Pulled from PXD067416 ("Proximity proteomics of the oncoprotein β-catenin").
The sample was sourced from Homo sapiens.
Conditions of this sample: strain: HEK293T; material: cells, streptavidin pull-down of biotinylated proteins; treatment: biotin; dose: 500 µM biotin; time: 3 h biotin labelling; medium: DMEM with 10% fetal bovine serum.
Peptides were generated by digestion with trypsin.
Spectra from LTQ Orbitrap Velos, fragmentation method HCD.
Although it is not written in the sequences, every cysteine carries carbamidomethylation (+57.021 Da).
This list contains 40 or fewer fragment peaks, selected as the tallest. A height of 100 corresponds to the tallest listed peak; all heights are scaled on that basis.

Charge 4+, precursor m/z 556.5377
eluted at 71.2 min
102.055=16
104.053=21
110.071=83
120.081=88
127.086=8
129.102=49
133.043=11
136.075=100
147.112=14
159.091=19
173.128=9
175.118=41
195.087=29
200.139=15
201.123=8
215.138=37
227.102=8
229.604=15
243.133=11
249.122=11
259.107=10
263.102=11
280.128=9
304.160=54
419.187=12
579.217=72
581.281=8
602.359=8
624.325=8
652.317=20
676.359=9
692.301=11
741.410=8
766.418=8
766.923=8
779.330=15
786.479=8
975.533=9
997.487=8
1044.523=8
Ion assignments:
mz,ion
175.118,y1 +R
304.160,y2 +E
419.187,y3 +D
579.217,y4 +C
692.301,y5 +I
779.330,y6 +S
243.133,b2 +EL
766.418,b14²⁺
102.055,a1
215.138,a2
173.128,int. SI-CO
201.123,int. SI
104.053,imm. M
120.081,imm. F
133.043,imm. C(cam)
766.923,b14²⁺ M+1
Sequence: ELGLIRKPASFMTSICDER
Assignment confidence: probable
Modifications: only the fixed ones
Formula: C95H159N27O30S2
Backbone bonds with an ion: 7 of 18
Source protein: ATP-citrate synthase (ACLY, P53396)
Residues: 830-848
Observed mass: 2222.122 Da
Order not shown by the fragments: E1-L2, G3-T13